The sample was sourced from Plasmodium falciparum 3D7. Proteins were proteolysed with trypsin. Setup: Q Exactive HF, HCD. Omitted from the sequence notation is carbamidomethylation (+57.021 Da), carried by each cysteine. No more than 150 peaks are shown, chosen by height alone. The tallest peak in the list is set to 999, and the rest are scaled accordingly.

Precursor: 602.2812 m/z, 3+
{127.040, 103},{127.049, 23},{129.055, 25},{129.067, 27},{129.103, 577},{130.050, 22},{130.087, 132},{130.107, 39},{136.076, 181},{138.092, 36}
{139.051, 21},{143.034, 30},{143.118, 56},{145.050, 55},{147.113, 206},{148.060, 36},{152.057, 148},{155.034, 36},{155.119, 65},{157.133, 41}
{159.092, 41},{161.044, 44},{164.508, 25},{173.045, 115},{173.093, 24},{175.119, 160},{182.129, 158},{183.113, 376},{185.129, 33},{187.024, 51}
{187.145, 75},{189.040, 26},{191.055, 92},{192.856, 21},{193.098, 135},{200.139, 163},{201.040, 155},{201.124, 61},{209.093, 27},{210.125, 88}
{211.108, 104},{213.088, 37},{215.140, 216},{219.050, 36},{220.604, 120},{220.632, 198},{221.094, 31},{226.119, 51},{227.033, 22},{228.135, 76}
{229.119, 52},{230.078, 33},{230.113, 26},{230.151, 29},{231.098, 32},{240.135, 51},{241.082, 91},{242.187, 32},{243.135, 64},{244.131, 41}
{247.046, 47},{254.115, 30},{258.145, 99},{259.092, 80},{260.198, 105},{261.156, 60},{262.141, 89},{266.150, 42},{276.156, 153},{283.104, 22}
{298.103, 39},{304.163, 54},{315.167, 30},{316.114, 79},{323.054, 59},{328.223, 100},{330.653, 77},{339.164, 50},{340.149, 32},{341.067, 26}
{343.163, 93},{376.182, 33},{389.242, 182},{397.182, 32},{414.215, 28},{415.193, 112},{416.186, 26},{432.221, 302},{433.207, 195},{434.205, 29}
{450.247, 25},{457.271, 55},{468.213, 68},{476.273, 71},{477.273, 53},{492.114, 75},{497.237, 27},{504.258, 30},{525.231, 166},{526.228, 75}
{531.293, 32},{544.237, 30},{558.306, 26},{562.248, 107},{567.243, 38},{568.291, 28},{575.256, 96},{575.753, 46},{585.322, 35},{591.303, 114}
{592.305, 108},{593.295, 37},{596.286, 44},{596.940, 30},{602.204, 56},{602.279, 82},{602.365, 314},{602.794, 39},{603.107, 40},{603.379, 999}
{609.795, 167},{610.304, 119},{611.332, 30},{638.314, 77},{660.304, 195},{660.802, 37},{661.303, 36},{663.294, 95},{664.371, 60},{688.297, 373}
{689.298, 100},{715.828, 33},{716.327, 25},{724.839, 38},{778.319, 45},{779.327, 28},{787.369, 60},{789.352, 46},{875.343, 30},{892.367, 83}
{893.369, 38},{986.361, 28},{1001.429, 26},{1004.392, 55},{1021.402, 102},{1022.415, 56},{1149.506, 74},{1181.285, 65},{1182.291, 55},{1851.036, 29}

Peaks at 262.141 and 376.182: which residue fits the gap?
A gap of 114.041 fits asparagine (N), residue mass 114.043.

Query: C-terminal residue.
The residue is lysine (K).

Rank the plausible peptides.
QVEEGIKENDTEGNDK
Conf.: high

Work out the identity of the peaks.
| m/z | ion |
|---|---|
| 129.10 | y1-H2O |
| 130.09 | y1-NH3 |
| 130.11 | y1-H2O iso1 |
| 147.11 | y1 |
| 200.14 | a2 |
| 210.13 | b2-H2O |
| 211.11 | b2-NH3 |
| 228.14 | b2 |
| 244.13 | y2-H2O |
| 262.14 | y2 |
| 298.10 | int(EEG-H2O) |
| 316.11 | int(EEG) |
| 339.16 | b3-H2O |
| 340.15 | b3-NH3 |
| 376.18 | y3 |
| 415.19 | y4-H2O |
| 433.21 | y4 |
| 468.21 | b4-H2O |
| 525.23 | b5-H2O |
| 544.24 | y5-H2O |
| 562.25 | y5 |
| 575.26 | y10++ |
| 575.75 | y10++ iso1 |
| 602.28 | parent+++ |
| 638.31 | b6-H2O |
| 660.30 | y12++ |
| 660.80 | y12++ iso1 |
| 661.30 | y12++ iso2 |
| 663.29 | y6 |
| 715.83 | y13-H2O++ |
| 716.33 | y13-H2O++ iso1 |
| 778.32 | y7 |
| 779.33 | y7 iso1 |
| 789.35 | y14++ |
| 875.34 | y8-NH3 |
| 892.37 | y8 |
| 893.37 | y8 iso1 |
| 1004.39 | y9-NH3 |
| 1021.40 | y9 |
| 1149.51 | y10 |

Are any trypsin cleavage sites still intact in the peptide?
1, after K7.